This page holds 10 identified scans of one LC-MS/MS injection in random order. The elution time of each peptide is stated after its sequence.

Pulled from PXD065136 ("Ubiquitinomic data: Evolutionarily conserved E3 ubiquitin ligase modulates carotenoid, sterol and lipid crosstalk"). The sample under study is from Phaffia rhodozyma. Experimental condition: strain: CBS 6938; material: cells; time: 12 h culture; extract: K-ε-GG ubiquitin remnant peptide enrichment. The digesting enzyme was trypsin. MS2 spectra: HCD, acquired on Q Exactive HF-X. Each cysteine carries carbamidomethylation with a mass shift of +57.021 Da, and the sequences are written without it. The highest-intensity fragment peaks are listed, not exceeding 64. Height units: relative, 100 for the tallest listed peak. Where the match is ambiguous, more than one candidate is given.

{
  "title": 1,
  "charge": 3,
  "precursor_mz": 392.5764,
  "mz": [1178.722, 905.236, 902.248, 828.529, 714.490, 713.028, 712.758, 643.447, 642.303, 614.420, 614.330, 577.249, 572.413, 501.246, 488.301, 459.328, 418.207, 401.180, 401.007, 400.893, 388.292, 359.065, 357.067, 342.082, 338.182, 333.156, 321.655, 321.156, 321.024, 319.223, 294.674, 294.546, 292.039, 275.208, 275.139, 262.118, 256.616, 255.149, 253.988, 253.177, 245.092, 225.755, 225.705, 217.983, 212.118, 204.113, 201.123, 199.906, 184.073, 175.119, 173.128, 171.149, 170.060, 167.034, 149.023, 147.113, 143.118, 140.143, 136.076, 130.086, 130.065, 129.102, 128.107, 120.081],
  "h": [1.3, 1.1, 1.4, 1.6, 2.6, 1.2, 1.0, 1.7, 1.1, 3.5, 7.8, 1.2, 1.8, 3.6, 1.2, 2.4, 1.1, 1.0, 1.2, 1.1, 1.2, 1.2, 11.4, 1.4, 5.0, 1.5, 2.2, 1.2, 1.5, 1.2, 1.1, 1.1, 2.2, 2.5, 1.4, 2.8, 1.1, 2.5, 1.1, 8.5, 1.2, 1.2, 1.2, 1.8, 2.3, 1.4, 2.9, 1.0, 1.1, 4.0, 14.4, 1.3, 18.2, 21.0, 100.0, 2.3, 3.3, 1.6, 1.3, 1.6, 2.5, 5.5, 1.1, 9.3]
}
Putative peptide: TVFNAALALKK (prob. 99%)
Interpreted peaks:
* 120.08 = F immonium
* 129.10 = y1-H2O+
* 130.09 = y1-NH3+
* 147.11 = y1+
* 173.13 = a2+
* 201.12 = b2+
* 275.21 = y2+
* 388.29 = y3+
* 459.33 = y4+
* 488.30 = y9++
* 572.41 = y5+
* 643.45 = y6+
* 714.49 = y7+
* 828.53 = y8+
Recorded at 59.4 min

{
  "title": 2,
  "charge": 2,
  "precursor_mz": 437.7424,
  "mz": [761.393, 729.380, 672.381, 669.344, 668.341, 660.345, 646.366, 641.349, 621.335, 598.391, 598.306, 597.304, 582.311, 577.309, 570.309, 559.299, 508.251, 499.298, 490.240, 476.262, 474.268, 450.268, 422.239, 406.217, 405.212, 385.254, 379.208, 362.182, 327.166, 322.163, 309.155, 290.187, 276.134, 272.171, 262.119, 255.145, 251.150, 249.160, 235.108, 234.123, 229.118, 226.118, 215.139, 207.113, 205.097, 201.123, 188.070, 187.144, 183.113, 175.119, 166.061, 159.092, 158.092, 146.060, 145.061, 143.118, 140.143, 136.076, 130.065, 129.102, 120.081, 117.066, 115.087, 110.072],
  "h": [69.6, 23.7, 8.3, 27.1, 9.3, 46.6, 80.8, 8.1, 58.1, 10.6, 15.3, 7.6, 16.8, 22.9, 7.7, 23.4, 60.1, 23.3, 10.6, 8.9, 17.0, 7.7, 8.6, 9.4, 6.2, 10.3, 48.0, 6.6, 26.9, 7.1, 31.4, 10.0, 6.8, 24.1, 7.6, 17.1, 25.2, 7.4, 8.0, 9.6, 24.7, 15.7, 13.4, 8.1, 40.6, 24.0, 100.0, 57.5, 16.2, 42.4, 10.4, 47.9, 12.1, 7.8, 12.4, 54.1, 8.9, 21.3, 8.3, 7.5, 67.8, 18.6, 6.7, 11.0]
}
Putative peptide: IDFNIPR (prob. 99%)
Interpreted peaks:
* 120.08 = F immonium
* 158.09 = y1-NH3+
* 175.12 = y1+
* 201.12 = a2+
* 229.12 = b2+
* 255.15 = y2-NH3+
* 272.17 = y2+
* 385.25 = y3+
* 499.30 = y4+
* 646.37 = y5+
* 761.39 = y6+
Probably co-isolated: IHPQTIIEGFR/3 at m/z 437.58, with b2+ 251.15, y3+ 379.21, b4+ 476.26, y4+ 508.25, b5+ 577.31, y5+ 621.34
Recorded at 69.0 min

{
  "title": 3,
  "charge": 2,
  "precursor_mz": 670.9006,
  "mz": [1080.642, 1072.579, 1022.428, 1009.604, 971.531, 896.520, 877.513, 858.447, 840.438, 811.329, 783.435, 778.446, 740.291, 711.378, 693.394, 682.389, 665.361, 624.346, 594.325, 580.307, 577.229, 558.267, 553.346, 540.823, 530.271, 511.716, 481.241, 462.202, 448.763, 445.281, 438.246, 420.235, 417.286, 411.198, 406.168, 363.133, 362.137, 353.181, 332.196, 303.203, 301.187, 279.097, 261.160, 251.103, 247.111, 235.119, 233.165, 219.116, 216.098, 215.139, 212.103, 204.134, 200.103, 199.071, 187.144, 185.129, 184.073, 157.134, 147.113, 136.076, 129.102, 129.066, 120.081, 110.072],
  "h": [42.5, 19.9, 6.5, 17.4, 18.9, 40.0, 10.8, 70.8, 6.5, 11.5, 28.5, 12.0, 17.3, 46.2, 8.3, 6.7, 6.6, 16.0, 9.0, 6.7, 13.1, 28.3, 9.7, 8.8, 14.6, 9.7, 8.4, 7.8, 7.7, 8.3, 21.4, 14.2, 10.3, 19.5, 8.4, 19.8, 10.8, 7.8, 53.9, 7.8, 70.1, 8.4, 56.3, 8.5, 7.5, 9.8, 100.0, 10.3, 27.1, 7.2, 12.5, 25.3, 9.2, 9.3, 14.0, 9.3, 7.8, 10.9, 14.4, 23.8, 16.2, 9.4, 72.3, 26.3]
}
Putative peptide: FIAILTEHLVGK (prob. 99%)
Interpreted peaks:
* 110.07 = H immonium
* 120.08 = F immonium
* 129.10 = y1-H2O+
* 147.11 = y1+
* 157.13 = IA-CO internal
* 185.13 = IA internal
* 187.14 = LT-CO internal
* 204.13 = y2+
* 215.14 = LT internal
* 233.17 = a2+
* 261.16 = b2+
* 303.20 = y3+
* 332.20 = b3+
* 417.29 = a4+
* 445.28 = b4+
* 448.76 = y8++
* 481.24 = LTEH internal
* 540.82 = y10++
* 553.35 = y5+
* 665.36 = y6-NH3+
* 682.39 = y6+
* 783.44 = y7+
* 896.52 = y8+
* 1009.60 = y9+
* 1080.64 = y10+
Probably co-isolated: TNM(+15.99)VDYAQTLFSSVHPGK/3 at m/z 670.99, with b2+ 216.10, y3+ 301.19, b3+ 363.13, y4+ 438.25, b4+ 462.20, b5+ 577.23, y6+ 624.35, y7+ 711.38, b6+ 740.29, b7+ 811.33, y8+ 858.45, y9+ 971.53, y10+ 1072.58
Recorded at 83.5 min

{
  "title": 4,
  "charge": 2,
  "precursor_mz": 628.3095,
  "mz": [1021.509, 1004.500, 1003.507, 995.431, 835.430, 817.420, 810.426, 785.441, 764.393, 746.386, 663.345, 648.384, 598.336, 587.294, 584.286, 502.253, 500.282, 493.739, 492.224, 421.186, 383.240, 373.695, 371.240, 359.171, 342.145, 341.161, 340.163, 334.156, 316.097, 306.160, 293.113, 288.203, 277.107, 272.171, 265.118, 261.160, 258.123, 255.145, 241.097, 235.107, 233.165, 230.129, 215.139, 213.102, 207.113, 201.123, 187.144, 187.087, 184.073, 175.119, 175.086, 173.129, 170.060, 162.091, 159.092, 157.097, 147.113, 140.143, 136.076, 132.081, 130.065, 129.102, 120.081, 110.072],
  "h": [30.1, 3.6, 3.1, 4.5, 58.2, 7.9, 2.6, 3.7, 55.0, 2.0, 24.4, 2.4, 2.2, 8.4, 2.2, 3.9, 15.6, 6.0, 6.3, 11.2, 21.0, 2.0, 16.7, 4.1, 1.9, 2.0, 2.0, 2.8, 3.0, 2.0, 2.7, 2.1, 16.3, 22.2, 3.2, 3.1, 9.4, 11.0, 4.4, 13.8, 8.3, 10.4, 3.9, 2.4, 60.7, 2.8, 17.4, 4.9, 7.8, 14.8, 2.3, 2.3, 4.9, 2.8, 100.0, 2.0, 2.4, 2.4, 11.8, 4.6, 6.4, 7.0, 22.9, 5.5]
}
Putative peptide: SFWATYEVPR (prob. 99%)
Interpreted peaks:
* 120.08 = F immonium
* 136.08 = Y immonium
* 159.09 = W immonium
* 175.12 = y1+
* 207.11 = a2+
* 230.13 = WA-CO internal
* 235.11 = b2+
* 255.15 = y2-NH3+
* 258.12 = WA internal
* 265.12 = TY internal
* 272.17 = y2+
* 293.11 = YE internal
* 306.16 = FW-CO internal
* 334.16 = FW internal
* 341.16 = WAT-H2O internal
* 359.17 = WAT internal
* 371.24 = y3+
* 373.70 = y6-H2O++
* 421.19 = b3+
* 492.22 = b4+
* 500.28 = y4+
* 502.25 = y8-H2O++
* 663.35 = y5+
* 746.39 = y6-H2O+
* 764.39 = y6+
* 817.42 = y7-H2O+
* 835.43 = y7+
* 1003.51 = y8-H2O+
* 1021.51 = y8+
Recorded at 82.5 min

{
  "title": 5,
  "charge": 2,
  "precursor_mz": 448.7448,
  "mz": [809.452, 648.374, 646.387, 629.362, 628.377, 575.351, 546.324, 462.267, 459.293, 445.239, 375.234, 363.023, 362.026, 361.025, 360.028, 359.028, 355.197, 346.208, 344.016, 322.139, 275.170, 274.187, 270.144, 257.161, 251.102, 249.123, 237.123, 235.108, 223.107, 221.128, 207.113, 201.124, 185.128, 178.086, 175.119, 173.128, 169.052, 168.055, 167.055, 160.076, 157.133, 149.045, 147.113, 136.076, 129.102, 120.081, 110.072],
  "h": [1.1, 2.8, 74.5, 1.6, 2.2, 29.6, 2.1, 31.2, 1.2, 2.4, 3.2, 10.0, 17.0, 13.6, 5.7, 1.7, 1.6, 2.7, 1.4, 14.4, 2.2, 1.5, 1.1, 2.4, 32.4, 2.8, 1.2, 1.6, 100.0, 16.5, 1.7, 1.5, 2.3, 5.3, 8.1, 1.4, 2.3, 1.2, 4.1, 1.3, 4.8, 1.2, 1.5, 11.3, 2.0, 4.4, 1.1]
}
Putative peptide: SYAISTVR (prob. 99%)
Interpreted peaks:
* 136.08 = Y immonium
* 157.13 = AI-CO internal
* 173.13 = IS-CO internal
* 175.12 = y1+
* 185.13 = AI internal
* 201.12 = IS internal
* 207.11 = YA-CO internal
* 223.11 = a2+
* 235.11 = YA internal
* 251.10 = b2+
* 257.16 = y2-NH3+
* 274.19 = y2+
* 322.14 = b3+
* 375.23 = y3+
* 445.24 = y4-NH3+
* 462.27 = y4+
* 575.35 = y5+
* 628.38 = y6-H2O+
* 629.36 = y6-NH3+
* 646.39 = y6+
* 809.45 = y7+
Probably co-isolated: TFTSIAGAK/2 at m/z 448.25, with y1+ 147.11, b2+ 249.12, y3+ 275.17, y4+ 346.21, y5+ 459.29, y6+ 546.32
Recorded at 33.7 min

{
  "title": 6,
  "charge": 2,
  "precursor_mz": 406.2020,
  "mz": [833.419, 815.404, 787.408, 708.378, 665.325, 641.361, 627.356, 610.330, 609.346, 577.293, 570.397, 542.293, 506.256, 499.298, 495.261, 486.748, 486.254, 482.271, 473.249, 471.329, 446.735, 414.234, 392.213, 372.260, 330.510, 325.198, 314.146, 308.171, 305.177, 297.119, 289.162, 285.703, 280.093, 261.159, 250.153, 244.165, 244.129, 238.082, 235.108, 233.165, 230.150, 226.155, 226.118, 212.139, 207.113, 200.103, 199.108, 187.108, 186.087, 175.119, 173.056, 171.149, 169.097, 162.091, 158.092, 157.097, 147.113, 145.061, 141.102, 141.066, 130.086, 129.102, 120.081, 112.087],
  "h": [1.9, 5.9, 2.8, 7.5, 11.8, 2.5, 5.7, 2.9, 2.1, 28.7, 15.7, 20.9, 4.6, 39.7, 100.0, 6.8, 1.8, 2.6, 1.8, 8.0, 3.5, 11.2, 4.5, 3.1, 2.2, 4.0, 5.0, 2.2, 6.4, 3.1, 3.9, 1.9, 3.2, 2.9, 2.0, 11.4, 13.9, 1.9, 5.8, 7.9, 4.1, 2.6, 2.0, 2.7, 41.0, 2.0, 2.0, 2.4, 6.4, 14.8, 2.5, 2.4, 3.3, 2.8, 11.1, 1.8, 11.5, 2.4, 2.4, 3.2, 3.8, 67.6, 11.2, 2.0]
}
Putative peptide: SFANSGTK (prob. 99%)
Interpreted peaks:
* 120.08 = F immonium
* 129.10 = y1-H2O+
* 130.09 = y1-NH3+
* 147.11 = y1+
* 207.11 = a2+
* 230.15 = y2-H2O+
* 235.11 = b2+
* 392.21 = y4+
* 506.26 = y5+
* 577.29 = y6+
Recorded at 8.5 min

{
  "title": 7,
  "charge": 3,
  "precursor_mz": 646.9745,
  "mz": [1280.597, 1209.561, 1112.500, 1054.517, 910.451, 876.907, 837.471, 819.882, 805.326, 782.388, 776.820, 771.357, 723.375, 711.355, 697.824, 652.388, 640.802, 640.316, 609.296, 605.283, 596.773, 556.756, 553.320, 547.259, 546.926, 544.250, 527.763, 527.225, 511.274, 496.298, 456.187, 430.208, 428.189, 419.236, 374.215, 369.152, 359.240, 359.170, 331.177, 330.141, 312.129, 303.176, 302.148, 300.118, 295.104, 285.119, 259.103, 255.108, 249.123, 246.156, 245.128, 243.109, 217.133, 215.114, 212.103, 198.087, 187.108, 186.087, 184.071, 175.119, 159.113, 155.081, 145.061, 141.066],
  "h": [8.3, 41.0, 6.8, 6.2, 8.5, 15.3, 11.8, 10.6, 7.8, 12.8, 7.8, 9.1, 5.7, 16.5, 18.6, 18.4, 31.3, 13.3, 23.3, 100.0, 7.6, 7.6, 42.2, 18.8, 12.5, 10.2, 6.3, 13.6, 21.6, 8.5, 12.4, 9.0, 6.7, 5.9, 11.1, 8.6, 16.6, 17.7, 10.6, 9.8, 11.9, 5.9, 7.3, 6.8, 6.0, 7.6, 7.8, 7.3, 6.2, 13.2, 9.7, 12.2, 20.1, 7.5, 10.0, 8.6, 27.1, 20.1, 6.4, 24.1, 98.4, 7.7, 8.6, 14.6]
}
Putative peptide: SVGGPFNAPSDQAAEHAQR (prob. 99%)
Interpreted peaks:
* 155.08 = GP internal
* 159.11 = a2+
* 175.12 = y1+
* 186.09 = NA internal
* 187.11 = b2+
* 212.10 = GGP internal
* 217.13 = PF-CO internal
* 245.13 = PF internal
* 300.12 = PSD internal
* 302.15 = GPF internal
* 303.18 = y2+
* 359.17 = PFN internal
* 374.22 = y3+
* 430.21 = PFNA internal
* 511.27 = y4+
* 556.76 = y10++
* 596.77 = y11-NH3++
* 605.28 = y11++
* 640.32 = y5+
* 640.80 = y12++
* 697.82 = y13++
* 711.36 = y6+
* 771.36 = y14++
* 782.39 = y7+
* 819.88 = y15++
* 876.91 = y17++
* 910.45 = y8+
* 1112.50 = y10+
* 1209.56 = y11+
* 1280.60 = y12+
Recorded at 42.5 min

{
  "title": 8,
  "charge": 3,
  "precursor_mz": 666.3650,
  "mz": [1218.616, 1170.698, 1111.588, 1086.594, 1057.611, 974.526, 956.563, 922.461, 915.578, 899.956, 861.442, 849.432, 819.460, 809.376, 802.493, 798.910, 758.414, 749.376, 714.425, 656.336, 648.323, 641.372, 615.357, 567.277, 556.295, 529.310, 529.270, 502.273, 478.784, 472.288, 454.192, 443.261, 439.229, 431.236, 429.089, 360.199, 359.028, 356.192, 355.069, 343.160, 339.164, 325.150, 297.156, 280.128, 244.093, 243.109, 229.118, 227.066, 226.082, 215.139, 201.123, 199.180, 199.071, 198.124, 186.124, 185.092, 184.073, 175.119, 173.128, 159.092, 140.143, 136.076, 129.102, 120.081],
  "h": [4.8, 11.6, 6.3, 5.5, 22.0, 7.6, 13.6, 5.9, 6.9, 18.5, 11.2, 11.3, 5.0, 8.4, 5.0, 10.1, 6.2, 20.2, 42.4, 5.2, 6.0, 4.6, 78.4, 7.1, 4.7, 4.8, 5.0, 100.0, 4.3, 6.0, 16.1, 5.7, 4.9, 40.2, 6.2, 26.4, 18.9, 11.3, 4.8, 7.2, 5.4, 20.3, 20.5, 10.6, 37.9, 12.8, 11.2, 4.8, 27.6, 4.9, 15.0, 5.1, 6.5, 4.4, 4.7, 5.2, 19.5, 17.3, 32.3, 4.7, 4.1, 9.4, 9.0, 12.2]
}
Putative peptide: ENVELNQLTK(+114.04)VIAAGQR (prob. 99%)
Interpreted peaks:
* 175.12 = y1+
* 201.12 = VE-CO internal
* 215.14 = LT internal
* 226.08 = b2-H2O+
* 227.07 = b2-NH3+
* 229.12 = VE internal
* 243.11 = NQ internal
* 244.09 = b2+
* 325.15 = b3-H2O+
* 343.16 = b3+
* 356.19 = LNQ internal
* 360.20 = y3+
* 431.24 = y4+
* 443.26 = TK(+114.04)V internal
* 454.19 = b4-H2O+
* 478.78 = y8++
* 502.27 = y5+
* 529.31 = y9++
* 567.28 = b5-H2O+
* 615.36 = y6+
* 641.37 = y11-NH3++
* 714.43 = y7+
* 809.38 = b7-H2O+
* 922.46 = b8-H2O+
* 956.56 = y8+
* 1057.61 = y9+
* 1170.70 = y10+
Recorded at 83.8 min

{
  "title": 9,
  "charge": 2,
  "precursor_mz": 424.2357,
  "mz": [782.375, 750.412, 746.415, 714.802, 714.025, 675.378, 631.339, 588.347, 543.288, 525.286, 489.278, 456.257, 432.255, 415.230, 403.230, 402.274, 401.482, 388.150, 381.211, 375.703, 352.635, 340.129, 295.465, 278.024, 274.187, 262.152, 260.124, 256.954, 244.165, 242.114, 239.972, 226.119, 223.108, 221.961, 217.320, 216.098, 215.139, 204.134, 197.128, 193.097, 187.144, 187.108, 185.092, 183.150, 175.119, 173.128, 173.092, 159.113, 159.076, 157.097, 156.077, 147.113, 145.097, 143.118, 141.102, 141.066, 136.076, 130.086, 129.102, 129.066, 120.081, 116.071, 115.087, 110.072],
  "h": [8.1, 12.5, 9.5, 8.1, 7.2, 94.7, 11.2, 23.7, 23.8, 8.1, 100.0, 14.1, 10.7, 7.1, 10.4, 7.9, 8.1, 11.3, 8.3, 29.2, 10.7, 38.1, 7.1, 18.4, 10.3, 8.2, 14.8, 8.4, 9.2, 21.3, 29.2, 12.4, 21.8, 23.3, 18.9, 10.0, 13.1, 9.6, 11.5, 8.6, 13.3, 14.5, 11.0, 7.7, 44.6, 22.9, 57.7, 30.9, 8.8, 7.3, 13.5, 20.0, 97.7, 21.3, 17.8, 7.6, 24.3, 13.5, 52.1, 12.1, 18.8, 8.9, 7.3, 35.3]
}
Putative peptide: TASVGGSLR (prob. 99%)
Interpreted peaks:
* 145.10 = a2+
* 173.09 = b2+
* 175.12 = y1+
* 242.11 = b3-H2O+
* 260.12 = b3+
* 415.23 = prec-H2O++
* 432.26 = y4+
* 489.28 = y5+
* 588.35 = y6+
* 675.38 = y7+
* 746.42 = y8+
Recorded at 18.4 min

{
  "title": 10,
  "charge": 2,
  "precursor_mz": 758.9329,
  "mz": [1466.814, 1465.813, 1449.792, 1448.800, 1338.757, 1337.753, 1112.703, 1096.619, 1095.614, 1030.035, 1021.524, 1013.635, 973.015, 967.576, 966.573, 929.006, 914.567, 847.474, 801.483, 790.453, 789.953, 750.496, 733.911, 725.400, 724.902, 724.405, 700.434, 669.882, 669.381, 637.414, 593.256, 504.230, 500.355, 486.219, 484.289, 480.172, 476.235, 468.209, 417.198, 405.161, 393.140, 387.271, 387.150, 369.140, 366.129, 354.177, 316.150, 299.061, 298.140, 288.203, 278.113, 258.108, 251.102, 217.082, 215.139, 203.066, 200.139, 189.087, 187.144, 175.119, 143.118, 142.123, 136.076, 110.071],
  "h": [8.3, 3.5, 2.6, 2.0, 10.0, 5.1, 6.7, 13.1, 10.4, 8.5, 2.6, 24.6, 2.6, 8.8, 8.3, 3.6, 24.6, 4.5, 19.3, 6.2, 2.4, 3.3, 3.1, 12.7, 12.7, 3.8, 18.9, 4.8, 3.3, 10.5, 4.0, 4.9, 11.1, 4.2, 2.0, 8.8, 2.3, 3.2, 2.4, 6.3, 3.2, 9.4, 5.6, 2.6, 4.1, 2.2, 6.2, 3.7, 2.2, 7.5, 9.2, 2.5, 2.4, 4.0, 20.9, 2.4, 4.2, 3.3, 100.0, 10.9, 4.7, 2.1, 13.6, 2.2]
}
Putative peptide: TSSEVVLTPLTITR (prob. 99%)
Interpreted peaks:
* 175.12 = y1+
* 189.09 = b2+
* 258.11 = b3-H2O+
* 298.14 = SEV-H2O internal
* 316.15 = SEV internal
* 387.15 = b4-H2O+
* 405.16 = b4+
* 476.24 = a5+
* 486.22 = b5-H2O+
* 504.23 = b5+
* 700.43 = y6+
* 801.48 = y7+
* 914.57 = y8+
* 1013.64 = y9+
* 1112.70 = y10+
Recorded at 82.6 min